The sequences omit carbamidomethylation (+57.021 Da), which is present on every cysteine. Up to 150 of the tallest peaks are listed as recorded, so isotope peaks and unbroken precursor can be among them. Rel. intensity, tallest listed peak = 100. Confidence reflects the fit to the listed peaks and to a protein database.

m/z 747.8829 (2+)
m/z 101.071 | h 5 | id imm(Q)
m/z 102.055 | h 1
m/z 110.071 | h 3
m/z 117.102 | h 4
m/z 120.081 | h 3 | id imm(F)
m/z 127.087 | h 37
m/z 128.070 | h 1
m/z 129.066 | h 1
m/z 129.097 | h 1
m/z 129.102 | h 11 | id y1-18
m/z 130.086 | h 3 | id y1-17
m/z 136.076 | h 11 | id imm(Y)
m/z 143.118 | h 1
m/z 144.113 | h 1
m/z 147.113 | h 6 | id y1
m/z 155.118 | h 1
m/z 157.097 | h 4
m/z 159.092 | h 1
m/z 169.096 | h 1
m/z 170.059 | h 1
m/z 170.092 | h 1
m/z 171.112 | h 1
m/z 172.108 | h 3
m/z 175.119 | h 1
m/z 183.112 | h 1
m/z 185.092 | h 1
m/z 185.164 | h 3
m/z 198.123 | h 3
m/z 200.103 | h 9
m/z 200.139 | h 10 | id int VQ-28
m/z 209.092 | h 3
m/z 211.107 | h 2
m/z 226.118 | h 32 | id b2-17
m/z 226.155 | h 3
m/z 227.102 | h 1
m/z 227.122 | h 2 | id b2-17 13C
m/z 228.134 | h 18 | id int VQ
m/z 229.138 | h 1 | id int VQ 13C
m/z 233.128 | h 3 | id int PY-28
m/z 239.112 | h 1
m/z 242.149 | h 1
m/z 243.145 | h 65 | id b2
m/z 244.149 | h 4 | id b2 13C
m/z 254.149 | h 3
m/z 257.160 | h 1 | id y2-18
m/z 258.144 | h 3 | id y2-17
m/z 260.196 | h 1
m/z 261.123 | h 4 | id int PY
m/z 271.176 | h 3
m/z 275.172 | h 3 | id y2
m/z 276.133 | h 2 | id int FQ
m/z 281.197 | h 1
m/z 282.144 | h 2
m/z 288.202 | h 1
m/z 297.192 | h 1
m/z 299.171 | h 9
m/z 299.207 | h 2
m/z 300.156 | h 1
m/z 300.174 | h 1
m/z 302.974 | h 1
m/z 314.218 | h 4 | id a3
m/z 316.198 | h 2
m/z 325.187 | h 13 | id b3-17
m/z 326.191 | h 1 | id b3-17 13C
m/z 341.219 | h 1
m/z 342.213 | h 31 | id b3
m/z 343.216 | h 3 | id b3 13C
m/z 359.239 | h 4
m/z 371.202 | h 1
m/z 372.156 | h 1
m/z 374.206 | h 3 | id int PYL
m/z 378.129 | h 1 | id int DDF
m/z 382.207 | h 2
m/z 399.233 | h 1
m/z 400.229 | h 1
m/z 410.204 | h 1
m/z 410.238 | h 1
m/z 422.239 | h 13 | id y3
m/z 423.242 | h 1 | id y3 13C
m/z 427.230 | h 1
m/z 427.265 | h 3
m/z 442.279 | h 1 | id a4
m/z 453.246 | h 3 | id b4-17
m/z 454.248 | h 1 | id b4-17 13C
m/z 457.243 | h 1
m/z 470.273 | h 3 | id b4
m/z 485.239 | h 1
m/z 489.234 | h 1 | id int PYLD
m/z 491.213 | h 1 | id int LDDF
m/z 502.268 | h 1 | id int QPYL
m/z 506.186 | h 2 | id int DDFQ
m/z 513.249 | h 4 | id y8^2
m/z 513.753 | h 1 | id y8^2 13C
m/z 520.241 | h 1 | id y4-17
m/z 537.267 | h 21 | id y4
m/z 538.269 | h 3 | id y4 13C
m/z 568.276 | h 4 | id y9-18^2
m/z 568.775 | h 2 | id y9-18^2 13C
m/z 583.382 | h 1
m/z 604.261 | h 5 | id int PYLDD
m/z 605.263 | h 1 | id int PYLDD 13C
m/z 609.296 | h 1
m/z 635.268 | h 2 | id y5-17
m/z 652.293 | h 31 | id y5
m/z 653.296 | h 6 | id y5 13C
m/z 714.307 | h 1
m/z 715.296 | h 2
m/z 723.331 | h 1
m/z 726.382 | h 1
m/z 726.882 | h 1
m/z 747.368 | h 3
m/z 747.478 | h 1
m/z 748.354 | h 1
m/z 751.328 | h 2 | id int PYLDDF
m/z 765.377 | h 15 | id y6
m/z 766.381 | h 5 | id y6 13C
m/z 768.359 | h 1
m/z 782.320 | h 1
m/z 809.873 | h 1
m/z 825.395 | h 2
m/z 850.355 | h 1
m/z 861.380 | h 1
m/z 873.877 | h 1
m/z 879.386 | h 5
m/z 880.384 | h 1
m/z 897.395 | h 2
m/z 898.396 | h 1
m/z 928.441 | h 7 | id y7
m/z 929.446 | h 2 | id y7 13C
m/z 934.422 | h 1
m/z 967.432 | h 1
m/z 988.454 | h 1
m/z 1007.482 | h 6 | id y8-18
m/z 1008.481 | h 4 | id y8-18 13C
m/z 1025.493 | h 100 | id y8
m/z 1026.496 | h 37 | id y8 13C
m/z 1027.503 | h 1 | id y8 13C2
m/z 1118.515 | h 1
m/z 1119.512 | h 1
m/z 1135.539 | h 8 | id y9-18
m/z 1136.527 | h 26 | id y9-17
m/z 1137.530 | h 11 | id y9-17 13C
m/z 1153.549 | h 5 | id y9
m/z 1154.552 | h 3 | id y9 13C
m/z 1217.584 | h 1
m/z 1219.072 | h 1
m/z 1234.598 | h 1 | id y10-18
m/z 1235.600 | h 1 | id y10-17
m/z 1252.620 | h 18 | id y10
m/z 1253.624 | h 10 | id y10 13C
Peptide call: (+43.01)-AKVQPYLDDFQK - moderate, 80% or AK(+43.01)VQPYLDDFQK - very low, 20%
The doubt is over which residue is modified.
Protein match: Apolipoprotein A-I (APOA1, P02647)
Protein positions: 119-130
Organism: Homo sapiens

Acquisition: The sample comes from Homo sapiens. Sample conditions: extract: depleted plasma, basic reversed-phase peptide fraction; fraction: 5. Peptides were generated by digestion with trypsin. Acquired with HCD fragmentation.